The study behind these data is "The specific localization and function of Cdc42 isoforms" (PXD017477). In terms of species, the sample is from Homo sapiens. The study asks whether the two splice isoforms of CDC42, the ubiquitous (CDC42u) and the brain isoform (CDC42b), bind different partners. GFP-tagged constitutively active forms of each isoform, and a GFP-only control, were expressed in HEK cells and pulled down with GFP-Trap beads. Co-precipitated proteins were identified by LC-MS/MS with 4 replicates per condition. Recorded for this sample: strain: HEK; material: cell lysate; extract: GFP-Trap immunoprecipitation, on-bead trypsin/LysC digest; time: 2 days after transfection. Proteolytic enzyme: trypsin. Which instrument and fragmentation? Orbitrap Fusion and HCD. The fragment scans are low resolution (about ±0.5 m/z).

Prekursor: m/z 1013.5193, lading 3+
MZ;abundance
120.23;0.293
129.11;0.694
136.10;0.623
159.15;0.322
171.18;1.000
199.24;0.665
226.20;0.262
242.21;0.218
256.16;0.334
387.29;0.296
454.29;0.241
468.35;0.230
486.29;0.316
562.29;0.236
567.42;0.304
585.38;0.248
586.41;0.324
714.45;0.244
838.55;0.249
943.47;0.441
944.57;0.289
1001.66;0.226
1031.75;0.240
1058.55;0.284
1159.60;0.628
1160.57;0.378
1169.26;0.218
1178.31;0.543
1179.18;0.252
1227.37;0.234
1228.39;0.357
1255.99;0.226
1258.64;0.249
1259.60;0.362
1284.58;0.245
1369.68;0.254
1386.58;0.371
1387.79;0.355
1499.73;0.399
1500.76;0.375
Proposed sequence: VVGSELVDTYTVYIIQVTDGSHEWTVK [0.90]
Chemical formula: C138H212N32O45
Theoretical neutral mass: 3037.5284 Da
Precursor mass error: +2.5 ppm
Backbone bonds with an ion: 11 of 26
Protein: Nischarin (NISCH, Q9Y2I1)
Position in protein: 21-47
Organism: Homo sapiens
Precursor neutral mass: 3037.536 Da
Stretches of unproven order: S4-E5, D8-I14, G20-K27
Identified fragments:
129.11  y1-H2O
136.10  imm(Y)
159.15  imm(W)
171.18  a2
199.24  b2
256.16  b3
454.29  b5-H2O
585.38  b6
943.47  y8
944.57  y8+i
1058.55  y9
1159.60  y10
1160.57  y10+i
1169.26  y20-H2O^2
1178.31  y20^2
1227.37  y21^2
1258.64  y11
1284.58  y22^2
1369.68  y12-NH3
1386.58  y12
1499.73  y13
1500.76  y13+i